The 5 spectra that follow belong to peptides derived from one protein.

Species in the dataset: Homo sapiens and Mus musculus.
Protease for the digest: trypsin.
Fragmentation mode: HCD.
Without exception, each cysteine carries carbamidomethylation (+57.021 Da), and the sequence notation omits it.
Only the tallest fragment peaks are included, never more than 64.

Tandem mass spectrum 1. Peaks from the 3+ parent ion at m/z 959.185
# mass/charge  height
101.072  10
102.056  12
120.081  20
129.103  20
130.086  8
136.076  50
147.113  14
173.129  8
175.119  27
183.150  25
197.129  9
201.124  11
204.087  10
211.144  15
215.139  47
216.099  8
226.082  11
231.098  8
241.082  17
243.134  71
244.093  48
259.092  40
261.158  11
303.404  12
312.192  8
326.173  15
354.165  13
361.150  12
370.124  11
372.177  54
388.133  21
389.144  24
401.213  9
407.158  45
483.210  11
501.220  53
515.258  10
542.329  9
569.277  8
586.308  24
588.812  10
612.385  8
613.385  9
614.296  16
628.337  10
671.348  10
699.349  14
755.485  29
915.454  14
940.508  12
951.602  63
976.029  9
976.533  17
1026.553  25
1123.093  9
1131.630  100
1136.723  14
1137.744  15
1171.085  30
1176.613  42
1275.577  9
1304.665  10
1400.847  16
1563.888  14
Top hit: LEEELPITACGVYTYGKPVPGLVTLR, secure
Fragment annotation:
102.06 → imm. E
136.08 → imm. Y
173.13 → VT-CO internal
175.12 → y1
183.15 → LP-CO internal
197.13 → PV internal
201.12 → VT internal
211.14 → LP internal
215.14 → a2
231.10 → EE-CO internal
241.08 → EE-H2O internal
243.13 → b2
259.09 → EE internal
312.19 → PIT internal
354.17 → b3-H2O
370.12 → EEE-H2O internal
372.18 → b3
388.13 → EEE internal
483.21 → b4-H2O
501.22 → b4
586.31 → a5
614.30 → b5
755.49 → y7
940.51 → y17^2+
951.60 → y9
976.03 → y18^2+
976.53 → y18^2+ M+1
1026.55 → y19^2+
1123.09 → y21-NH3^2+
1131.63 → y21^2+
1136.72 → y11
1400.85 → y13
1563.89 → y14

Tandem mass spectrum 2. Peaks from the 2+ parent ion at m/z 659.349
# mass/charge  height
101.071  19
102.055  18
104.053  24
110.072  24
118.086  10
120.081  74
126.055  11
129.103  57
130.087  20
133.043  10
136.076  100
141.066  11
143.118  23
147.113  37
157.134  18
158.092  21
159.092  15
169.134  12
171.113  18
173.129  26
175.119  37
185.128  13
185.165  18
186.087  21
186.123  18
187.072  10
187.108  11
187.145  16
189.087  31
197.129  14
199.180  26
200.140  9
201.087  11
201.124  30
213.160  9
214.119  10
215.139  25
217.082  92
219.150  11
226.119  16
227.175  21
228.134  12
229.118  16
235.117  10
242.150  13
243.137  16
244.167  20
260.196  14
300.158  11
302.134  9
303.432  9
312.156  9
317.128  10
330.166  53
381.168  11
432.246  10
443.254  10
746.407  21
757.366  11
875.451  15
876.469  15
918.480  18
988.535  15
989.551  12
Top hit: SELLESLNKDAV, secure
Fragment annotation:
102.06 → imm. E
118.09 → y1
171.11 → y2-H2O
189.09 → a2
217.08 → b2
312.16 → b3-H2O
330.17 → b3
432.25 → y4
443.25 → b4
746.41 → y7
875.45 → y8
988.54 → y9

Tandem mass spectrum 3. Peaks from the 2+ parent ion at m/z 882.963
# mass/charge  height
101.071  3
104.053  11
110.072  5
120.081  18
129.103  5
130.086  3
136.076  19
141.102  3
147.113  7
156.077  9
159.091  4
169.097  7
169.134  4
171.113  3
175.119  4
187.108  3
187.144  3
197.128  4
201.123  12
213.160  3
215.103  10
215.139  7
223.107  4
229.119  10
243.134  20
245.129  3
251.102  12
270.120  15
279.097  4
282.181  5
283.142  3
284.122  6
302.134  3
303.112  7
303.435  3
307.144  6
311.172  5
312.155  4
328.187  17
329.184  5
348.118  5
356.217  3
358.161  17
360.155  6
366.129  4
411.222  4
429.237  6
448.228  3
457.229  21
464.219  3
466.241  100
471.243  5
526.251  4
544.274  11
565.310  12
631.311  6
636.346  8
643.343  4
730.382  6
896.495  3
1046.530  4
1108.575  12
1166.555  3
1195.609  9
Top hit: VDLEISPDFLAVPVGGH, secure
Fragment annotation:
110.07 → imm. H
120.08 → imm. F
156.08 → y1
169.13 → VP-CO internal
171.11 → AV internal
187.11 → a2
197.13 → VP internal
201.12 → IS internal
215.10 → b2
215.14 → LE-CO internal
229.12 → DL internal
243.13 → LE internal
270.12 → y3
311.17 → PVGG internal
328.19 → b3
356.22 → LEI internal
358.16 → DLE internal
360.16 → PDF internal
429.24 → a4
457.23 → b4
466.24 → y5
471.24 → DLEI internal
544.27 → PDFLA internal
565.31 → y6
636.35 → y7
643.34 → PDFLAV internal
896.50 → y9
1108.58 → y11
1195.61 → y12

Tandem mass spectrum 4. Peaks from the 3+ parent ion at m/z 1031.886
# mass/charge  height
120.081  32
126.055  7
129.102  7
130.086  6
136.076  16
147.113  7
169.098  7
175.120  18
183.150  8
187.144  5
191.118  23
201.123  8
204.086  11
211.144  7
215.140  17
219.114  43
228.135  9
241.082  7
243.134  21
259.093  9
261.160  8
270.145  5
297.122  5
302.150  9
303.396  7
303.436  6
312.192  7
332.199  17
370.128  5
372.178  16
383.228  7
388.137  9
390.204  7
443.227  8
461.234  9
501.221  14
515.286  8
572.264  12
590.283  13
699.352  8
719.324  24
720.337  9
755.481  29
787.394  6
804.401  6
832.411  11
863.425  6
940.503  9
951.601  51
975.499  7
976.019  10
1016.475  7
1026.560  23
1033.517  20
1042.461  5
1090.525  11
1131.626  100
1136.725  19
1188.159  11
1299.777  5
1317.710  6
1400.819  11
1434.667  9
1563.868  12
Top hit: AFLEEELPITACGVYTYGKPVPGLVTLR, secure
Fragment annotation:
120.08 → imm. F
136.08 → imm. Y
175.12 → y1
183.15 → LP-CO internal
187.14 → IT-CO internal
191.12 → a2
201.12 → VT internal
211.14 → LP internal
215.14 → IT internal
219.11 → b2
241.08 → EE-H2O internal
243.13 → LE internal
259.09 → EE internal
261.16 → FL internal
312.19 → PIT internal
332.20 → b3
370.13 → EEE-H2O internal
372.18 → LEE internal
383.23 → PITA internal
388.14 → EEE internal
390.20 → FLE internal
443.23 → b4-H2O
461.23 → b4
501.22 → LEEE internal
572.26 → b5-H2O
590.28 → b5
719.32 → b6
755.48 → y7
832.41 → b7
940.50 → y17^2+
951.60 → y9
976.02 → y18^2+
1026.56 → y19^2+
1131.63 → y21^2+
1136.73 → y11
1188.16 → y22^2+
1299.78 → y12
1400.82 → y13
1563.87 → y14

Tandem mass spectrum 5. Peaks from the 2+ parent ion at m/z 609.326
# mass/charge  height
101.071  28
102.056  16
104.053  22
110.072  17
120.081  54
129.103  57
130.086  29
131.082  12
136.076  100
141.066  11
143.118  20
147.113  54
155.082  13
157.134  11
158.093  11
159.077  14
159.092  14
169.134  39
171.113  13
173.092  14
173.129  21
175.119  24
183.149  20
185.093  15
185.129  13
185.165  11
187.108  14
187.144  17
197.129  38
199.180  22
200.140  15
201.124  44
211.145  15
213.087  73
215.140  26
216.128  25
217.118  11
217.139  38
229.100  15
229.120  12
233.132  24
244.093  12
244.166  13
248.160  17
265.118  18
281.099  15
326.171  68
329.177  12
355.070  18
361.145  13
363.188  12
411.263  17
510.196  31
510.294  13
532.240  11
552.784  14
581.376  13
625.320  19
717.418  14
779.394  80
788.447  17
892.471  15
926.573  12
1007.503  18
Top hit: LPDLPGN(+0.98)YVTK, secure
Fragment annotation:
129.10 → y1-H2O
130.09 → y1-NH3
136.08 → imm. Y
147.11 → y1
183.15 → a2
211.15 → b2
248.16 → y2
326.17 → b3
510.29 → y4
532.24 → PGN(+0.98)YV internal
552.78 → y10^2+
625.32 → y5
779.39 → y7
892.47 → y8
1007.50 → y9

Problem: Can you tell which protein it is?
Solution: Pregnancy zone protein (Pzp, Q61838, Mus musculus).

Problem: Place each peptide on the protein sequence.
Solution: AFLEEELPITACGVYTYGKPVPGLVTLR (238-265), LEEELPITACGVYTYGKPVPGLVTLR (240-265), VDLEISPDFLAVPVGGH (838-854), SELLESLNKDAV (1176-1187), LPDLPGNYVTK (1323-1333).

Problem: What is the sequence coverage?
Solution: 5% of the sequence (68 out of 1495 residues).